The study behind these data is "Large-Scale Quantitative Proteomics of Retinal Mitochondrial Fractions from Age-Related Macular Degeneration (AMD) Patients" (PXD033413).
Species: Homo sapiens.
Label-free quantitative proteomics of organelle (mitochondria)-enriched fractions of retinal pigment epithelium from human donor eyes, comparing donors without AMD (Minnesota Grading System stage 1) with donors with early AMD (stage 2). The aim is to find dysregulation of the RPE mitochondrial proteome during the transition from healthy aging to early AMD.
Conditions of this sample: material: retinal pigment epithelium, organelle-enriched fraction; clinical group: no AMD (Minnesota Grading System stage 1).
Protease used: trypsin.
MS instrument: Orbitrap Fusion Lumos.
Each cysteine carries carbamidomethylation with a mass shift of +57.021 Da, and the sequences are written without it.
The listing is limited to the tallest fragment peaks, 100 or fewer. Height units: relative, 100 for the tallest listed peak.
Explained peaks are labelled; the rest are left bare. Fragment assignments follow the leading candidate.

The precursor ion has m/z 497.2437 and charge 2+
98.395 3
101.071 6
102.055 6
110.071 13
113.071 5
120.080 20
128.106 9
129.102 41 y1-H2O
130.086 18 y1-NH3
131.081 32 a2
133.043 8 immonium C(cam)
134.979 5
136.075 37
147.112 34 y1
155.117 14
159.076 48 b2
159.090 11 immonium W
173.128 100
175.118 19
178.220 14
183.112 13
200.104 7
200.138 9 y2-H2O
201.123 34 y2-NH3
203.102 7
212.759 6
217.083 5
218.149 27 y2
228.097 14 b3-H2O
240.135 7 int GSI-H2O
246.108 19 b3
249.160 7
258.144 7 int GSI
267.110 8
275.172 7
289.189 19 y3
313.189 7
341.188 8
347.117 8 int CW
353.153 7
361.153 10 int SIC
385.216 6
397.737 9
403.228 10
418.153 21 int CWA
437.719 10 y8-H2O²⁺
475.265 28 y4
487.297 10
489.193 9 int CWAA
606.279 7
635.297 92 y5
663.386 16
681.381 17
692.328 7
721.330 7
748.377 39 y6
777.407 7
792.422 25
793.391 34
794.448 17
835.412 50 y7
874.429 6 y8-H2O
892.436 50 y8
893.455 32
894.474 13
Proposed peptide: TGSICWAAK
Assignment confidence: 99%
Close rivals: nothing close
Modified residues: only the fixed ones
Elemental formula: C43H68N12O13S
Calculated mass: 992.4750 Da
Explained intensity: 54%
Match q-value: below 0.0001
Organism: Homo sapiens
Observed mass: 992.473 Da